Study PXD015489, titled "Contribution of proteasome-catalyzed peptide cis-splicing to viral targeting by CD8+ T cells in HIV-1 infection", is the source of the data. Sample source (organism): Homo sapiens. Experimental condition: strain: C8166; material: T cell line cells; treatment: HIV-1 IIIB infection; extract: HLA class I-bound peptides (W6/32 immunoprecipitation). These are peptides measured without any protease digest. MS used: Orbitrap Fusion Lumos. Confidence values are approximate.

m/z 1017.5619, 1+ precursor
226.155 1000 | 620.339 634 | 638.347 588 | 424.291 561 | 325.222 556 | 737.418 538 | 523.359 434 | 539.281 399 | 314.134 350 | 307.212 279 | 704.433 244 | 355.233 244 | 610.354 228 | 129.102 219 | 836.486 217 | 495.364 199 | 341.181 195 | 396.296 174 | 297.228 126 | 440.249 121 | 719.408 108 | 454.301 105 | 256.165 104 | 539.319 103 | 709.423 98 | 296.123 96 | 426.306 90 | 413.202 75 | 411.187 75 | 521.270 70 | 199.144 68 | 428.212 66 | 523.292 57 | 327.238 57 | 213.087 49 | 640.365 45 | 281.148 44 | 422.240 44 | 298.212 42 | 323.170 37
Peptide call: PTDPKVVVY (0.99)
Modifications: none | Formula: C48H76N10O14 | Monoisotopic mass: 1016.5542 Da | Precursor mass error: +0.4 ppm | Share of listed intensity explained: 65% | Source protein: Beta/gamma crystallin domain-containing protein 1 (CRYBG1, Q9Y4K1) | Protein positions: 1623-1631 | Order taken from the database: P1-D3
Fragment matches:
226.155 1000 = unassigned | 620.339 634 = b(6)-H2O | 638.347 588 = b(6) | 424.291 561 = internal-PKVV | 325.222 556 = internal-PKV | 737.418 538 = b(7) | 523.359 434 = internal-PKVVV | 539.281 399 = b(5) | 314.134 350 = b(3) | 307.212 279 = unassigned | 704.433 244 = y(6) | 355.233 244 = unassigned | 610.354 228 = a(6) | 129.102 219 = unassigned | 836.486 217 = b(8) | 495.364 199 = unassigned | 341.181 195 = internal-DPK | 396.296 174 = unassigned | 297.228 126 = unassigned | 440.249 121 = internal-DPKV | 719.408 108 = b(7)-H2O | 454.301 105 = unassigned | 256.165 104 = unassigned | 539.319 103 = unassigned | 709.423 98 = a(7) | 296.123 96 = unassigned | 426.306 90 = internal-KVVV | 413.202 75 = unassigned | 411.187 75 = b(4) | 521.270 70 = b(5)-H2O | 199.144 68 = unassigned | 428.212 66 = unassigned | 523.292 57 = unassigned | 327.238 57 = internal-KVV | 213.087 49 = unassigned | 640.365 45 = unassigned | 281.148 44 = y(2) | 422.240 44 = unassigned | 298.212 42 = internal-VVV | 323.170 37 = unassigned